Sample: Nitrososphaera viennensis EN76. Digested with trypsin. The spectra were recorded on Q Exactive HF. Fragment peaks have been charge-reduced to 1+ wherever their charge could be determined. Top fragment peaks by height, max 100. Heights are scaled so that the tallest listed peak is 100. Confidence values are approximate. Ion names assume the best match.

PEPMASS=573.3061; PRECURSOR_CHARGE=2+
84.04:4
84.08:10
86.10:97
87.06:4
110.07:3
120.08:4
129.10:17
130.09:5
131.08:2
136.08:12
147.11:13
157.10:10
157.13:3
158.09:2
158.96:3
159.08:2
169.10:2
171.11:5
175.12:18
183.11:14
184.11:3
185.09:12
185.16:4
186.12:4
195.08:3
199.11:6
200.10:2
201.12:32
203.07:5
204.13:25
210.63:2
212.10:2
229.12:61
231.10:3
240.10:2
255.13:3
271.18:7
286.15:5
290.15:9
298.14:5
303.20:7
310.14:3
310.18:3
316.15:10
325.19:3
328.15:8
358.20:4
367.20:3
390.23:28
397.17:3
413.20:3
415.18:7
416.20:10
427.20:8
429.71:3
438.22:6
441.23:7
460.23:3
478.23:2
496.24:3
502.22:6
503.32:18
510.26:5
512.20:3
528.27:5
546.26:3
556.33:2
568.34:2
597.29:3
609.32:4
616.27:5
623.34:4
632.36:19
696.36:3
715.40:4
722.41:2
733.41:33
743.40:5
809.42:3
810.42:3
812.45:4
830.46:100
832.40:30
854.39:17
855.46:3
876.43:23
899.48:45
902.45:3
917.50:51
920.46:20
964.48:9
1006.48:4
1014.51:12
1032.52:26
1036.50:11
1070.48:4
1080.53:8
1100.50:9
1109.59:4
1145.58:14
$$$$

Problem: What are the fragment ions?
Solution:
mz,ion
147.11,y1 +K
204.13,y2 +G
303.20,y3 +V
390.23,y4 +S
503.32,y5 +I
632.36,y6 +E
733.41,y7 +T
830.46,y8 +P
917.50,y9 +S
1032.52,y10 +D
229.12,b2 +LD
316.15,b3 +S
413.20,b4 +P
129.10,y1-H2O
130.09,y1-NH3
186.12,y2-H2O
715.40,y7-H2O
358.20,y7-H2O²⁺
812.45,y8-H2O
899.48,y9-H2O
1014.51,y10-H2O
298.14,b3-H2O
496.24,b5-H2O
201.12,a2
157.10,internal VG
171.11,internal PT-CO
185.09,internal SP
199.11,internal PT
203.07,internal DS
231.10,internal TE
310.14,internal PTE-H2O
328.15,internal PTE
415.18,internal SPTE
441.23,internal PTEI
528.27,internal PTEIS
84.04,Imm-E-H2O
84.08,Imm-K-NH3
86.10,Imm-L/I

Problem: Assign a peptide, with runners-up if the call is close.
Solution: LDSPTEISVGK
Estimated confidence: 99%

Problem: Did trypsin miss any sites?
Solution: Missed cleavages: none.

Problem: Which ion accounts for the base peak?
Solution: m/z 830.46 is y8: the last 8 residues (PTEISVGK), charge 1+.

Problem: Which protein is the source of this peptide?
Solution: Uncharacterized protein (NVIE_016730, A0A060HR06), residues 152 to 162.